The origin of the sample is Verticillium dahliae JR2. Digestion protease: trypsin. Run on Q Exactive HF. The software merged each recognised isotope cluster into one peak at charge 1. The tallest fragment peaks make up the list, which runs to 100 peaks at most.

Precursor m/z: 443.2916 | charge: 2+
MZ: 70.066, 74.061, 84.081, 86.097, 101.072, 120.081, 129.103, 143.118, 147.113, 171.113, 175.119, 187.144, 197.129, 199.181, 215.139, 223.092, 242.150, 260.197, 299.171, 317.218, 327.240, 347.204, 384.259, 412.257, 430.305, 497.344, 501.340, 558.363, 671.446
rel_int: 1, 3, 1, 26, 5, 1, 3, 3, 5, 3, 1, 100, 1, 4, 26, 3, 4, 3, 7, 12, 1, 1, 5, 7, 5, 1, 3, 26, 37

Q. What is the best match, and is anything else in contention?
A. TLIGAIGLK, very high, 99%

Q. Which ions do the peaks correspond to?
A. 74.061 = a1; 84.081 = Imm-K-NH3; 86.097 = Imm-L/I; 129.103 = y1-H2O; 143.118 = internal-IG-CO; 147.113 = y1; 171.113 = internal-IG; 187.144 = a2; 197.129 = b2-H2O; 215.139 = b2; 242.150 = internal-IGA; 260.197 = y2; 299.171 = internal-GAIG; 317.218 = y3; 384.259 = y8-NH3 2+; 430.305 = y4; 501.340 = y5; 558.363 = y6; 671.446 = y7

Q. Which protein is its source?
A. thioredoxin-dependent peroxiredoxin (BJF96_g2631, A0A2J8CB00), residues 223 to 231.

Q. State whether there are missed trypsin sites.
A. The peptide contains none.

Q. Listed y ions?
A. y1, y2, y3, y4, y5, y6 and y7.